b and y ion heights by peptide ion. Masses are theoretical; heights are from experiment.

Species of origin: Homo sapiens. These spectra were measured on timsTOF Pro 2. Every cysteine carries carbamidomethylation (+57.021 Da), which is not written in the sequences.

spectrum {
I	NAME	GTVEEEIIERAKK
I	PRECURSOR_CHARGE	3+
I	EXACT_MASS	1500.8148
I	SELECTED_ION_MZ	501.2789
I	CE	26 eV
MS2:
429.282   98 "y7++"
493.803   100 "y8++"
558.325   62 "y9++"
622.846   90 "y10++"
631.389   54 "y5"
672.380   70 "y11++"
744.473   53 "y6"
986.599   25 "y8"
1115.642   27 "y9"
}

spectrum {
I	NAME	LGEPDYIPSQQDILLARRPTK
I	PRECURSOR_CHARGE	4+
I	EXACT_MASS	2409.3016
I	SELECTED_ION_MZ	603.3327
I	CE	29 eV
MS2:
512.235   54 "b5"
591.870   55 "y10++"
675.298   92 "b6"
719.928   63 "y12++"
763.444   100 "y13++"
788.383   38 "b7"
811.970   83 "y14++"
}

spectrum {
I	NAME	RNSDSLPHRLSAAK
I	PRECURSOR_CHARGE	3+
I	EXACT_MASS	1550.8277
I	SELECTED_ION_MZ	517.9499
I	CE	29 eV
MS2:
289.187   33 "y3"
358.183   21 "b3"
440.262   30 "y8++"
473.210   22 "b4"
532.273   47 "b9++"
540.320   21 "y10++"
560.242   34 "b5"
632.331   30 "b11++"
645.404   24 "y6"
667.850   23 "b12++"
673.326   36 "b6"
703.368   100 "b13++"
782.463   6 "y7"
879.516   29 "y8"
}

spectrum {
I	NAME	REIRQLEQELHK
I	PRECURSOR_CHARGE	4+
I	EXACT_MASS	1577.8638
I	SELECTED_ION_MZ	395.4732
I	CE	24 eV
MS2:
278.172   69 "b4++"
284.172   81 "y2"
342.201   100 "b5++"
398.743   91 "b6++"
463.264   40 "b7++"
526.298   50 "y4"
527.294   58 "b8++"
591.815   54 "b9++"
}

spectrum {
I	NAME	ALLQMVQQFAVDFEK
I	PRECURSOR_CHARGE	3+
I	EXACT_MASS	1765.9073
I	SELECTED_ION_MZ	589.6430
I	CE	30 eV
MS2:
298.213   65 "b3"
423.224   44 "y3"
426.271   100 "b4"
538.251   67 "y4"
557.312   94 "b5"
637.319   83 "y5"
656.380   41 "b6"
708.356   66 "y6"
784.439   52 "b7"
855.425   62 "y7"
912.497   70 "b8"
983.483   45 "y8"
1111.542   66 "y9"
1130.603   51 "b10"
1341.651   25 "y11"
}